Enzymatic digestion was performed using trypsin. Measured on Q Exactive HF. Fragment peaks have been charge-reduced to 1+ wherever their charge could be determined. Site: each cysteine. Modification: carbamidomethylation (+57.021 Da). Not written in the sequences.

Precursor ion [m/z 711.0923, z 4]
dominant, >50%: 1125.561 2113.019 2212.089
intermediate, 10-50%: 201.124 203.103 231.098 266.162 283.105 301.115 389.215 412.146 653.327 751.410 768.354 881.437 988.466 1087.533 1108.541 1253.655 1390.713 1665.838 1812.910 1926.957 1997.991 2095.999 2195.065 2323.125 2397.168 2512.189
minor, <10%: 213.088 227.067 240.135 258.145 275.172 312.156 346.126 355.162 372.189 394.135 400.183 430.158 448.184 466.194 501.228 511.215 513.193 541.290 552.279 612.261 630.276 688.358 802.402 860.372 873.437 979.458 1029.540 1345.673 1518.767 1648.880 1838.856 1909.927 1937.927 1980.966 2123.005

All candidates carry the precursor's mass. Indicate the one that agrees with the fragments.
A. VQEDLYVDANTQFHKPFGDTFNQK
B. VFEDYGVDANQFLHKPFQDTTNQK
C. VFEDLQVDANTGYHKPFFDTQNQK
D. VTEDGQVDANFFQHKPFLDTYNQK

D = VTEDGQVDANFFQHKPFLDTYNQK.

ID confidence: 99%
Assigned peaks: 275.172 y2 +QK, 389.215 y3 +N, 552.279 y4 +Y, 653.327 y5 +T, 768.354 y6 +D, 881.437 y7 +L, 1125.561 y9 +PF, 1253.655 y10 +K, 1390.713 y11 +H, 1518.767 y12 +Q, 1665.838 y13 +F, 1812.910 y14 +F, 1926.957 y15 +N, 1997.991 y16 +A, 2113.019 y17 +D, 2212.089 y18 +V, 2397.168 y20 +GQ, 2512.189 y21 +D, 201.124 b2 +VT, 630.276 b6, 258.145 y2-NH3, 372.189 y3-NH3, 1108.541 y9-NH3, 1909.927 y15-NH3, 1980.966 y16-NH3, 2095.999 y17-NH3, 2195.065 y18-NH3, 2323.125 y19-NH3, 312.156 b3-H2O, 612.261 b6-H2O, 203.103 TE-CO internal, 213.088 TE-H2O internal, 231.098 TE internal, 266.162 HK internal, 301.115 DGQ internal, 346.126 TED internal, 400.183 DGQV internal, 430.158 EDGQ internal, 448.184 DANF internal, 541.290 FQHK internal